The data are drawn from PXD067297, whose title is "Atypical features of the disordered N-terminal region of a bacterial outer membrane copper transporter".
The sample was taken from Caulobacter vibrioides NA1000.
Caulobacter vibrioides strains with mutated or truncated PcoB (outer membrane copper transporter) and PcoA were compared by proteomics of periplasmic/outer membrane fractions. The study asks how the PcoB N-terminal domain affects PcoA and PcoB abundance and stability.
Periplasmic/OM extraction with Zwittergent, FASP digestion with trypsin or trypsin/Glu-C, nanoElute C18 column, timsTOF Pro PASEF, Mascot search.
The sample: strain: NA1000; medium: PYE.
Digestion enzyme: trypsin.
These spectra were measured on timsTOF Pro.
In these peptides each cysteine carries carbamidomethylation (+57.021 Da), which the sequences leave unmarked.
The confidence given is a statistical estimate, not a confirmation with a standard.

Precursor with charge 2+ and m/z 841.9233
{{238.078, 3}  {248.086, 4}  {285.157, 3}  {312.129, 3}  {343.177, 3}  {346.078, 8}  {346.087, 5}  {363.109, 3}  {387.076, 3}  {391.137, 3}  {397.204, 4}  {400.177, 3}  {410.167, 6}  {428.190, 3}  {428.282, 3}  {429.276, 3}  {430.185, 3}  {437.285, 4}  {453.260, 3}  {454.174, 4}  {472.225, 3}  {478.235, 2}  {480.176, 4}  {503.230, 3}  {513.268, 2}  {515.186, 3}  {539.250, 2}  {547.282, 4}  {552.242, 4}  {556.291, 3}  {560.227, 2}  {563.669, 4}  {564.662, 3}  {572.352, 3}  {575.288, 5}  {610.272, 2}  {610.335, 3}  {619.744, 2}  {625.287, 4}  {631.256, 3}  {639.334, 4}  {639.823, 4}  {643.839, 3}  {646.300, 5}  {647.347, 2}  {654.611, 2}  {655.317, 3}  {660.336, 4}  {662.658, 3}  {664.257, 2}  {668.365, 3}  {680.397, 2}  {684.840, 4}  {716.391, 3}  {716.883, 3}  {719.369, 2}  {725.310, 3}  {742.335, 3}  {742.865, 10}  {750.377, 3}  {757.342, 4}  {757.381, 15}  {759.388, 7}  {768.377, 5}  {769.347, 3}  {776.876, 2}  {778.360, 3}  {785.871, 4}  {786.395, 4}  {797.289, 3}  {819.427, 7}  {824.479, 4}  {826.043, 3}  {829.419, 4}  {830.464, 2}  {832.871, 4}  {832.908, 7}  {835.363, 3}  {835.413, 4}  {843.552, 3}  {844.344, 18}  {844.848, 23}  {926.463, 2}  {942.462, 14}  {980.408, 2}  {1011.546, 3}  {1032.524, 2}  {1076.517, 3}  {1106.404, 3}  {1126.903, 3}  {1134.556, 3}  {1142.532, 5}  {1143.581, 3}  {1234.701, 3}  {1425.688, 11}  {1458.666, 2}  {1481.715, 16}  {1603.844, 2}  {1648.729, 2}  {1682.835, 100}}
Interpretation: LSGPDASLNAPLRADGE, uncertain
Measured neutral mass: 1681.832 Da
Labelled peaks:
ion	m/z
precursor	1682.835
y7	757.381
y9	942.462
y14	1425.688
b16-H2O^2+	759.388
precursor-H2O^2+	832.908
y6	660.336
b7-H2O	610.272
y16-NH3^2+	776.876
b10	926.463